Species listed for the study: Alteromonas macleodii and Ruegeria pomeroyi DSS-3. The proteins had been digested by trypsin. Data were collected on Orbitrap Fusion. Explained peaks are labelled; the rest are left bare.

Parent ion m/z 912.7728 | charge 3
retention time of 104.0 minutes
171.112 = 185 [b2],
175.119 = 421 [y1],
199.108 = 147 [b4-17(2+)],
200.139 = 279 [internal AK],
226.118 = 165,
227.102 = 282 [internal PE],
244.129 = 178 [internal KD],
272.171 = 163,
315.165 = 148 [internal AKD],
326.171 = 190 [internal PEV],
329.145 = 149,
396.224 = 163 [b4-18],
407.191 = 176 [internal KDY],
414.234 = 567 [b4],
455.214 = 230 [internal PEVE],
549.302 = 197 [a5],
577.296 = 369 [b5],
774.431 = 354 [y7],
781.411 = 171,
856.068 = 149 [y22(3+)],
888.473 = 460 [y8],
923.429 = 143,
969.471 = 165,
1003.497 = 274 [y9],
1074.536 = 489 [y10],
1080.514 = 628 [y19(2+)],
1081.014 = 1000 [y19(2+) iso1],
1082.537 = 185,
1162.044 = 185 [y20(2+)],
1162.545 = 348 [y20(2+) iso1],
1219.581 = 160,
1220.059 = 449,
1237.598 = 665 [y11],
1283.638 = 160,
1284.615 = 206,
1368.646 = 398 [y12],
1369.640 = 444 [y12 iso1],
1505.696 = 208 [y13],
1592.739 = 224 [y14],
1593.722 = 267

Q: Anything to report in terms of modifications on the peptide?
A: None.

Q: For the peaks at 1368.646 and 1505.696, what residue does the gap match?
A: It works out to 137.050, which fits histidine (H) (residue mass 137.059).

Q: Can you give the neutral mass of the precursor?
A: 2735.297 Da, which is the difference m/z − 1.00728 multiplied by 3.

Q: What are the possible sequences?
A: VAKDYPEVELSHMYADNGAMQLVR
Confidence: high
Alternatives: n/a